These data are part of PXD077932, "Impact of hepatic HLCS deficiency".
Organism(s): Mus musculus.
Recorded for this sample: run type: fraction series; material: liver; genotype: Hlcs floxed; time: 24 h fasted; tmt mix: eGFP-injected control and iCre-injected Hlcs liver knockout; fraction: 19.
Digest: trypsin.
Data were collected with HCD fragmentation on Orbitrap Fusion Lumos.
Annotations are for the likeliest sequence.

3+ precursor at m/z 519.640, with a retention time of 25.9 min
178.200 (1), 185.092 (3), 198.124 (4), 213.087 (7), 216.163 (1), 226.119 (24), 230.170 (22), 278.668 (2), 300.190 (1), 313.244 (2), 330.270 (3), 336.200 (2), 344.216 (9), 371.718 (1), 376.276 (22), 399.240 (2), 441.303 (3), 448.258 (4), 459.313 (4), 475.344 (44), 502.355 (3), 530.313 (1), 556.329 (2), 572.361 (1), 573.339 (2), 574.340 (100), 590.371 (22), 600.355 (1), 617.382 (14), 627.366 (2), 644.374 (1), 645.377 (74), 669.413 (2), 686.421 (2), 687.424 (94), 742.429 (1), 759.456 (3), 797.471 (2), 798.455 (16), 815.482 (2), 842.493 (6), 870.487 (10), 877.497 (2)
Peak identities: 185.092: internal-PD-CO; 198.124: internal-PQ-CO; 213.087: internal-PD; 226.119: internal-PQ; 230.170: cleaved tag; 278.668: b3-H2O++; 330.270: a1; 344.216: y4++; 371.718: b5++; 376.276: y1; 399.240: y5-H2O++; 441.303: b2-H2O; 448.258: y6-NH3++; 459.313: b2; 475.344: y2; 556.329: b3-H2O; 572.361: y3-H2O; 573.339: y3-NH3; 574.340: b3; 590.371: y3; 617.382: a4; 627.366: b4-H2O; 645.377: b4; 669.413: y4-H2O; 687.424: y4; 742.429: b5; 797.471: y5-H2O; 798.455: y5-NH3; 815.482: y5; 842.493: a6; 870.487: b6
Peptide matches:
  K[TMT6plex]TDAPQPDVK[TMT6plex] - 0.85
  [TMT6plex]-KTDAPQPDVK[TMT6plex] - 0.10
These differ only in where the modification sits.
Modifications: a TMT 6/10/11-plex tag on K1 and a TMT 6/10/11-plex tag on K10; Formula: C63[13C]8H119N15[15N]2O21; Calculated monoisotopic mass: 1555.8976 Da; From protein: Calnexin (Canx, P35564); Protein's organism: Mus musculus